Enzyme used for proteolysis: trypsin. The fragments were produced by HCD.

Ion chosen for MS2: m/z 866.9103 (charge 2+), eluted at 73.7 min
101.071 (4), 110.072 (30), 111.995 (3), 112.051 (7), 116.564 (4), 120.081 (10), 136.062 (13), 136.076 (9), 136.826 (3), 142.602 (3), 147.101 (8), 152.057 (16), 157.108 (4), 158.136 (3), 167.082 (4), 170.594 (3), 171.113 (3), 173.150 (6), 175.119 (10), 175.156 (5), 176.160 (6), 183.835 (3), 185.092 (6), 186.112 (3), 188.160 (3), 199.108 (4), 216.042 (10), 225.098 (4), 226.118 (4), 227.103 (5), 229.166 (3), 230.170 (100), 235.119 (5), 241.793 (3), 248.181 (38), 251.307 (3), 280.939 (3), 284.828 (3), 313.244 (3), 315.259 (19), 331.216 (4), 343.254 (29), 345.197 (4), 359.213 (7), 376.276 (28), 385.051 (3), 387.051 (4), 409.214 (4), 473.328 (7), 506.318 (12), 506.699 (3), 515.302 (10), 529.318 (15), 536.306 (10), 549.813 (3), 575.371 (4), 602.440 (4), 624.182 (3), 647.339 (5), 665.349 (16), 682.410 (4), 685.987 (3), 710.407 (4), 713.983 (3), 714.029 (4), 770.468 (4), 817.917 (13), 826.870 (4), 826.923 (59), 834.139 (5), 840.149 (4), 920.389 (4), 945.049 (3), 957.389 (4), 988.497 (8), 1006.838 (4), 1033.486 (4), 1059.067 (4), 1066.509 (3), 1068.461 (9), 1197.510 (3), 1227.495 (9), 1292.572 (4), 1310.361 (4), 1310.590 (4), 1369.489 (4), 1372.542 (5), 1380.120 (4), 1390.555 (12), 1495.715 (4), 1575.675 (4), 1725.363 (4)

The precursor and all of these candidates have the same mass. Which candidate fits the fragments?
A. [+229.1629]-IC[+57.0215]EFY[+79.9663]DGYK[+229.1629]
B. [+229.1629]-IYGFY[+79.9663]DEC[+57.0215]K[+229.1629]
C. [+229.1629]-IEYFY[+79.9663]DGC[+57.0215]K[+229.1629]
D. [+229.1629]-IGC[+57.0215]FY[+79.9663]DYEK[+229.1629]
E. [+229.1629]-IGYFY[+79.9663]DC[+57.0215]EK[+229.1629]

Best fit: B
In terms of matched b and y ions, the counts are 3 for A, 10 for B, 5 for C, 3 for D and 6 for E.

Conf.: near certain, 99%
Assigned peaks: Imm-F (120.081) | Imm-Y (136.076) | Imm-Y(ph) (216.042) | tag ion (230.170) | a1 (315.259) | b1 (343.254) | y1 (376.276) | b2 (506.318) | y2 (536.306) | y3-H2O (647.339) | y3 (665.349) | a4 (682.410) | b4 (710.407) | prec-H3PO4^2 (817.917) | b6 (1068.461) | b7 (1197.510) | y7 (1227.495) | y8-H2O (1372.542) | y8 (1390.555)